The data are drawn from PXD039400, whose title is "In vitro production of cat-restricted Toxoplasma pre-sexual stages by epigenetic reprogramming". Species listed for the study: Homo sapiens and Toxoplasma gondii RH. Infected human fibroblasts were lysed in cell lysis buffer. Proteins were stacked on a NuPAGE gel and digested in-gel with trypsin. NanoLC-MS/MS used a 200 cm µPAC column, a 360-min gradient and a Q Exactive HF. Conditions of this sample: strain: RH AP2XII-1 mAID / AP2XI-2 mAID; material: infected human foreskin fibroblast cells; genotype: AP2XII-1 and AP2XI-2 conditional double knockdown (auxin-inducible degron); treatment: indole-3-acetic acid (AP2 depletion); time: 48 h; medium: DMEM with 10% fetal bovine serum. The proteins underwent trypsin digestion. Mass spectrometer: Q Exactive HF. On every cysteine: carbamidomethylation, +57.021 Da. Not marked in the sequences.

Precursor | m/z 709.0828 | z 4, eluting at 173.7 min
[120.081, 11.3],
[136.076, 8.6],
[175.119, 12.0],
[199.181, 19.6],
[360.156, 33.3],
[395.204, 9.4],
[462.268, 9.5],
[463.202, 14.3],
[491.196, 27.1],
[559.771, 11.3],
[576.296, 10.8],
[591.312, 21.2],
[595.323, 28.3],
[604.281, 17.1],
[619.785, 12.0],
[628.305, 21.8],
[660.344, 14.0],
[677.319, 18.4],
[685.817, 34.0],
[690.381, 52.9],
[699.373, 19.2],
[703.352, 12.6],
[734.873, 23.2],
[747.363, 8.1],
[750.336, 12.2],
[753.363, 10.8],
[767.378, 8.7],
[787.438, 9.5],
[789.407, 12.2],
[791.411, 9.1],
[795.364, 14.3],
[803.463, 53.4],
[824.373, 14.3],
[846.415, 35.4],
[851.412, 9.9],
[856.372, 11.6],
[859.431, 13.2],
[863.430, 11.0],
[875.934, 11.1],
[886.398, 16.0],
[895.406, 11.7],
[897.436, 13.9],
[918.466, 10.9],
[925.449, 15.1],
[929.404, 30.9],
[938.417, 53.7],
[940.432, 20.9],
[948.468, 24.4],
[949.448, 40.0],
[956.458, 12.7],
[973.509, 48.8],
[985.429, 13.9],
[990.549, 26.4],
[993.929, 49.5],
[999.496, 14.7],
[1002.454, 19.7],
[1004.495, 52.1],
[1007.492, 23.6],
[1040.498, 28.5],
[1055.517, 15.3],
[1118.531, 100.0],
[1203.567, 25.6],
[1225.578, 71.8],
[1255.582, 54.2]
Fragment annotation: y1+ at 175.119 | y3+ at 395.204 | y5+ at 595.323 | y7+ at 789.407 | y8+ at 846.415 | y10+ at 1004.495 | y11+ at 1118.531 | y11++ at 559.771 | y12+ at 1255.582 | y12++ at 628.305 | y13++ at 685.817 | y14++ at 750.336 | y18++ at 938.417 | y12-NH3++ at 619.785 | y18-H2O++ at 929.404 | y19-NH3++ at 993.929 | b10-NH3+ at 1055.517 | b18-H2O++ at 985.429 | a2+ at 199.181 | internal PDF at 360.156 | internal PDFM at 491.196 | internal PDFMI at 604.281 | immonium F at 120.081 | immonium Y at 136.076
Peptide candidates:
1. IIPDFMIQGGDFEN(deam)HNGTGGHSIYGR, 85%
Modified residues: deamidation on N14
Calculated monoisotopic mass: 2832.2926 Da
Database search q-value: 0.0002